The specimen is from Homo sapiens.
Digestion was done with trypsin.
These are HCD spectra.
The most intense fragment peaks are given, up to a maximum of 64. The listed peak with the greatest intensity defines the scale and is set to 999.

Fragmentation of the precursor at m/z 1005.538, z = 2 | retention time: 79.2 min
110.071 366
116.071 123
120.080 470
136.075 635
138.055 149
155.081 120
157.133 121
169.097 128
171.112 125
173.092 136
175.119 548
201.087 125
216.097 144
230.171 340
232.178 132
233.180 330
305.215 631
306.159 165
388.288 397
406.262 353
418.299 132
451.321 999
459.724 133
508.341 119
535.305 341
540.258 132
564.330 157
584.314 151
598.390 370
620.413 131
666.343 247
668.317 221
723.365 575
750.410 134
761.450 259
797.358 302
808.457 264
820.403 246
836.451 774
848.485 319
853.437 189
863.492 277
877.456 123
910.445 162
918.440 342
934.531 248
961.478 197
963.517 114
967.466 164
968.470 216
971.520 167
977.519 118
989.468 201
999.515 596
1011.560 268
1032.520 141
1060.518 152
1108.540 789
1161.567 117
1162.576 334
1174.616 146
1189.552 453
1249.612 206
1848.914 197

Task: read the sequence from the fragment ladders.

In neutral form, the 2+ precursor at m/z 1005.538 has a mass of 2009.061 Da.

y series (read from the C-terminus; start 19.018, water plus a proton):
y1 451.321: +432.303 = K(+304.21)
y2 598.390: +147.069 = F
y3 761.450: +163.060 = Y
y4 848.485: +87.035 = S
y6 1174.616: +326.131 = perhaps Y + Y
From: last y ion; to: whole peptide (MH+); difference: 835.45 = residues not identified by this step

b series | from N-terminus | start H+ (1.007):
b1 406.262: +405.255 = T with the terminal +304.21
b2 535.305: +129.043 = E
b3 666.343: +131.038 = M
b4 723.365: +57.022 = G
b5 836.451: +113.086 = L/I
b6 999.515: +163.064 = Y
b7 1162.576: +163.061 = Y
b8 1249.612: +87.036 = S
From the end of the b ladder to the whole peptide (MH+, less water): 742.45 = residues not identified by this step

matched_peptide = [TMTpro]-TEMGLYYSYFK[TMTpro]; calculated_mass = 2009.047 Da. Telling L from I takes more than these masses.

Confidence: 90%
Annotated peaks: 120.080 is imm(F), 136.075 is imm(Y), 305.215 is tag ion, 406.262 is b1, 451.321 is y1, 535.305 is b2, 598.390 is y2, 666.343 is b3, 723.365 is b4, 761.450 is y3, 808.457 is a5, 836.451 is b5, 848.485 is y4, 971.520 is a6, 999.515 is b6, 1162.576 is b7, 1174.616 is y6, 1249.612 is b8